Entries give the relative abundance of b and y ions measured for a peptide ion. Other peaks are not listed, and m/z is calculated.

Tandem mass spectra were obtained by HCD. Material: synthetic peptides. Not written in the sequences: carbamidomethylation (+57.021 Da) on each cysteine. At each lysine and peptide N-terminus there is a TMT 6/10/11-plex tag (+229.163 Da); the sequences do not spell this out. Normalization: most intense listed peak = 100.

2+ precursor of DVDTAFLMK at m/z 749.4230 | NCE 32
{345.197, 51} <b(1)>
{376.276, 51} <y(1)>
{444.266, 22} <b(2)>
{507.316, 44} <y(2)>
{559.292, 100} <b(3)>
{620.400, 31} <y(3)>
{660.340, 25} <b(4)>
{731.377, 42} <b(5)>
{767.469, 37} <y(4)>
{838.506, 23} <y(5)>
{878.446, 51} <b(6)>
{939.553, 63} <y(6)>
{991.530, 45} <b(7)>
{1054.580, 27} <y(7)>
{1122.570, 20} <b(8)>
{1153.649, 21} <y(8)>

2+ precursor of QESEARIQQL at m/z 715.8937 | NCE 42
{132.102, 12} <y(1)>
{260.160, 15} <y(2)>
{358.229, 78} <b(1)>
{388.219, 8} <y(3)>
{465.746, 44} <b(6)++>
{487.271, 65} <b(2)>
{522.288, 6} <b(7)++>
{537.283, 2} <y(9)++>
{574.303, 40} <b(3)>
{586.317, 17} <b(8)++>
{650.346, 8} <b(9)++>
{657.404, 7} <y(5)>
{703.346, 100} <b(4)>
{728.441, 62} <y(6)>
{774.383, 42} <b(5)>
{857.484, 6} <y(7)>
{930.484, 3} <b(6)>
{944.516, 30} <y(8)>
{1043.568, 3} <b(7)>
{1073.559, 24} <y(9)>
{1171.627, 2} <b(8)>

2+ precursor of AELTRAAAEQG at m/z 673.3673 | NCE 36
{204.098, 17} <y(2)>
{301.207, 17} <b(1)>
{333.140, 3} <y(3)>
{400.745, 19} <b(5)++>
{404.178, 2} <y(4)>
{430.250, 23} <b(2)>
{436.264, 5} <b(6)++>
{471.782, 10} <b(7)++>
{507.301, 14} <b(8)++>
{543.334, 12} <b(3)>
{571.822, 100} <b(9)++>
{635.851, 59} <b(10)++>
{644.382, 10} <b(4)>
{702.353, 4} <y(7)>
{800.483, 2} <b(5)>
{803.401, 9} <y(8)>
{871.520, 1} <b(6)>
{916.485, 18} <y(9)>
{942.557, 2} <b(7)>
{1013.594, 3} <b(8)>
{1045.527, 17} <y(10)>
{1142.637, 5} <b(9)>

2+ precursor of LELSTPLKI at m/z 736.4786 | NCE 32
{343.254, 52} <b(1)>
{472.297, 70} <b(2)>
{489.360, 21} <y(2)>
{585.381, 37} <b(3)>
{602.444, 3} <y(3)>
{670.931, 100} <b(8)++>
{672.413, 32} <b(4)>
{699.497, 85} <y(4)>
{773.461, 46} <b(5)>
{800.544, 22} <y(5)>
{887.576, 30} <y(6)>
{983.597, 7} <b(7)>
{1000.660, 23} <y(7)>
{1129.703, 24} <y(8)>

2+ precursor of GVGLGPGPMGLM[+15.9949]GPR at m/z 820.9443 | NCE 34
{175.119, 9} <y(1)>
{272.172, 12} <y(2)>
{287.192, 56} <b(1)>
{329.193, 27} <y(3)>
{386.260, 85} <b(2)>
{443.282, 75} <b(3)>
{543.265, 6} <y(11)++>
{556.366, 100} <b(4)>
{613.387, 96} <b(5)>
{646.334, 9} <y(6)>
{767.461, 38} <b(7)>
{874.427, 5} <y(8)>
{931.449, 3} <y(9)>
{995.555, 16} <b(9)>
{1028.502, 15} <y(10)>
{1052.576, 23} <b(10)>
{1085.523, 35} <y(11)>
{1165.660, 21} <b(11)>
{1255.629, 17} <y(13)>
{1312.695, 7} <b(12)>

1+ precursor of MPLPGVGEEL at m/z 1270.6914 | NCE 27
{361.211, 30} <b(1)>
{458.263, 7} <b(2)>
{571.348, 89} <b(3)>
{668.400, 3} <b(4)>
{700.351, 100} <y(7)>
{725.422, 10} <b(5)>
{813.435, 4} <y(8)>
{824.490, 36} <b(6)>
{881.512, 9} <b(7)>
{910.488, 73} <y(9)>
{1010.554, 18} <b(8)>
{1139.597, 18} <b(9)>

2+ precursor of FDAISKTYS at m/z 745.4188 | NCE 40
{377.239, 22} <b(1)>
{492.266, 100} <b(2)>
{560.842, 12} <b(6)++>
{563.303, 63} <b(3)>
{611.366, 9} <b(7)++>
{676.387, 36} <b(4)>
{692.897, 4} <b(8)++>
{727.419, 12} <y(4)>
{763.419, 15} <b(5)>
{814.451, 23} <y(5)>
{927.535, 5} <y(6)>
{998.572, 13} <y(7)>
{1113.599, 6} <y(8)>

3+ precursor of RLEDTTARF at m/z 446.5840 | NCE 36
{166.086, 10} <y(1)>
{193.639, 10} <b(1)++>
{314.703, 14} <b(3)++>
{322.187, 4} <y(2)>
{372.216, 57} <b(4)++>
{393.224, 18} <y(3)>
{422.740, 12} <b(5)++>
{473.264, 22} <b(6)++>
{494.272, 100} <y(4)>
{508.782, 14} <b(7)++>
{595.320, 37} <y(5)>
{710.347, 14} <y(6)>
{743.425, 2} <b(4)>
{839.389, 6} <y(7)>
{945.520, 4} <b(6)>
{952.473, 6} <y(8)>

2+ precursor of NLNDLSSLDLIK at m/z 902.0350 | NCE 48
{344.213, 100} <b(1)>
{376.276, 35} <y(1)>
{457.297, 22} <b(2)>
{489.360, 11} <y(2)>
{571.340, 20} <b(3)>
{602.444, 8} <y(3)>
{686.367, 78} <b(4)>
{717.471, 2} <y(4)>
{799.451, 8} <b(5)>
{886.483, 7} <b(6)>
{973.515, 2} <b(7)>
{1201.626, 4} <b(9)>